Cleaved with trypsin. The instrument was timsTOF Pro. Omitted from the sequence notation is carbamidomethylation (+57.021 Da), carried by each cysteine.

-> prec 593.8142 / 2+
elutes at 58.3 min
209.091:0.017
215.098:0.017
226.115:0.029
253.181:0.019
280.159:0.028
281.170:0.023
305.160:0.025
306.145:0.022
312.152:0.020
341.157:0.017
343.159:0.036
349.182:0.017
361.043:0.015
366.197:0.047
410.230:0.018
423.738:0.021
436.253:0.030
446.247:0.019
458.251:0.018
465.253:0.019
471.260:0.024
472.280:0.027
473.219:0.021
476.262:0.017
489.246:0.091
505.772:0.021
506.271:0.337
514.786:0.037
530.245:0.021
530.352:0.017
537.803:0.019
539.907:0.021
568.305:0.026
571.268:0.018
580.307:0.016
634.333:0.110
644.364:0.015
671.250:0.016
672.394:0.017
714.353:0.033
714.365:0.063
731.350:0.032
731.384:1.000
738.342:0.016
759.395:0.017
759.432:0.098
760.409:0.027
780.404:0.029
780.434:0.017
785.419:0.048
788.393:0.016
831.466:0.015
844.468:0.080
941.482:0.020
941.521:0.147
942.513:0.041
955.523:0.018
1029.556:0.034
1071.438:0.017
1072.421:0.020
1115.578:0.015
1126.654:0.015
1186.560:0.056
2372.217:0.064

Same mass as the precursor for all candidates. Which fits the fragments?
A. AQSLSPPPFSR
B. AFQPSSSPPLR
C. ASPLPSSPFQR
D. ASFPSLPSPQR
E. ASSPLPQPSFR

Answer: E
Number of matched b and y ions: 2 for A, 1 for B, 3 for C, 3 for D and 10 for E.

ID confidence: 0.99
Peak labels: 305.16 (y2-NH3), 343.16 (b4), 366.20 (y6++), 436.25 (int PLPQ), 471.26 (y8++), 489.25 (y4-NH3), 505.77 (y9-H2O++), 506.27 (y4), 514.79 (y9++), 634.33 (y5), 714.35 (y6-NH3), 731.38 (y6), 760.41 (b8-H2O), 844.47 (y7), 941.52 (y8), 1115.58 (y10)